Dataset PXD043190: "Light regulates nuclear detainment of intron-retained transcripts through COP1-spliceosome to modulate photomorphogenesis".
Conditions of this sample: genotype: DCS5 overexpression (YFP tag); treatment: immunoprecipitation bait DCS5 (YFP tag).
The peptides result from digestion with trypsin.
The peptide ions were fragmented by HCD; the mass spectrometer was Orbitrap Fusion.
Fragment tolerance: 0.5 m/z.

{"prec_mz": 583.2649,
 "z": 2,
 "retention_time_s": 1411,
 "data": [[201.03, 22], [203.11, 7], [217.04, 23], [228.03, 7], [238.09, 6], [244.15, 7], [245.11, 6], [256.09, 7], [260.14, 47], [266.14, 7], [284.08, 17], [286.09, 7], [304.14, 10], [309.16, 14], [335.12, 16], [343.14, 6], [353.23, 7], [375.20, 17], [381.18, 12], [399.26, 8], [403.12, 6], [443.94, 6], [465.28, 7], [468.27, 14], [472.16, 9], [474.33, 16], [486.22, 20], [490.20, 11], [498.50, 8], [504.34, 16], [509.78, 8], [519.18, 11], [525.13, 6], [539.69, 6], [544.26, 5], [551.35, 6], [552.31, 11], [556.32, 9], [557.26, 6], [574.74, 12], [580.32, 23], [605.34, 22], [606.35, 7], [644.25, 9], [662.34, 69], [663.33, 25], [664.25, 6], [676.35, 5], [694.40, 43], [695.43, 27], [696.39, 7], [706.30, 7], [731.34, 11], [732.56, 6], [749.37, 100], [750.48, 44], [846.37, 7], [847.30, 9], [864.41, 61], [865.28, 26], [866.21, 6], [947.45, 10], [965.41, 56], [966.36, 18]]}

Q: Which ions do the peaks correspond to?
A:
y2: 260.14
y3: 375.20
y4: 504.34
y5: 605.34
y6: 662.34
y7: 749.37
y8: 864.41
y9: 965.41
b2: 201.03
y7-H2O: 731.34
y8-H2O: 846.37
y9-H2O: 947.45
b3-H2O: 284.08
b7-H2O: 644.25
b5-H2O or y4-H2O: 486.22
y5 13C: 606.35
y6 13C: 663.33
y7 13C: 750.48
y8 13C: 865.28
y9 13C: 966.36

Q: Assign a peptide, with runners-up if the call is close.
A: EATDSGTEDLK
P(correct): 99%

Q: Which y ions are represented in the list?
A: y2, y3, y4, y5, y6, y7, y8 and y9.